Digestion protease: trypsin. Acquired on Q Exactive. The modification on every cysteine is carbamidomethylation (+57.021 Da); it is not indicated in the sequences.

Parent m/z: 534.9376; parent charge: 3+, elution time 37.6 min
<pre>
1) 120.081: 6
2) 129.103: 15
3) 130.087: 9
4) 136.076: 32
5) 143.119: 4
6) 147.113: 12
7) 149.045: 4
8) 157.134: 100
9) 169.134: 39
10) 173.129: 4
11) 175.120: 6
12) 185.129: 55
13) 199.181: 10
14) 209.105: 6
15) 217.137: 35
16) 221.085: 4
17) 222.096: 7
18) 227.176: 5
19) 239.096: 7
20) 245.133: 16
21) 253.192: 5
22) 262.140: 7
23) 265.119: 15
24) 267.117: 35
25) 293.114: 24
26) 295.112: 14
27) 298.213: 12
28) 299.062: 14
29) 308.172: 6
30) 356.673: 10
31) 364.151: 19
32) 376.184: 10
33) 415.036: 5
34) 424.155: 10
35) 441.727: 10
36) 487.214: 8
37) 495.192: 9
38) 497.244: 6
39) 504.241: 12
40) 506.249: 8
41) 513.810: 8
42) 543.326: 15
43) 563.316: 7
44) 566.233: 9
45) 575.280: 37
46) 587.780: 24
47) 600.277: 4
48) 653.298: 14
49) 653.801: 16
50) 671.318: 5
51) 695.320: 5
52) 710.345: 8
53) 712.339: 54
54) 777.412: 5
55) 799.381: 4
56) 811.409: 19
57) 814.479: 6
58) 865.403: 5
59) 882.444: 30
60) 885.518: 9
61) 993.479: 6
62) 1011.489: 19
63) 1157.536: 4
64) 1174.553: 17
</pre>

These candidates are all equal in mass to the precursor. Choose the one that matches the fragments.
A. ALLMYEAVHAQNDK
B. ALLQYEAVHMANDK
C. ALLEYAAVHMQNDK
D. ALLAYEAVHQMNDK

Best fit: A
The matched b and y ions number 17 for A, 6 for B, 7 for C and 6 for D.

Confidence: confident, 99%
Labelled peaks: a2+ (157.134), b2+ (185.129), y6+ (712.339), y5+ (575.280), MY-CO internal (267.117), LM-CO internal (217.137), immonium Y (136.076), y8+ (882.444), YE internal (293.114), y10++ (587.780), y9+ (1011.489), YEA internal (364.151), y7+ (811.409), y10+ (1174.553), y11++ iso1 (653.801), LM internal (245.133), y1-H2O+ (129.103), YE-CO internal (265.119), MY internal (295.112), y11++ (653.298), b3+ (298.213), y4+ (504.241), y1+ (147.113), y3+ (376.184), LL-CO internal (199.181), y8++ (441.727), y6++ (356.673), MYE internal (424.155), y1-NH3+ (130.087), MYEA internal (495.192), y4-NH3+ (487.214), y9++ (506.249), y2+ (262.140), y9-H2O+ (993.479), AVH internal (308.172), HA internal (209.105), y9-H2O++ (497.244), LL internal (227.176), y10-NH3+ (1157.536)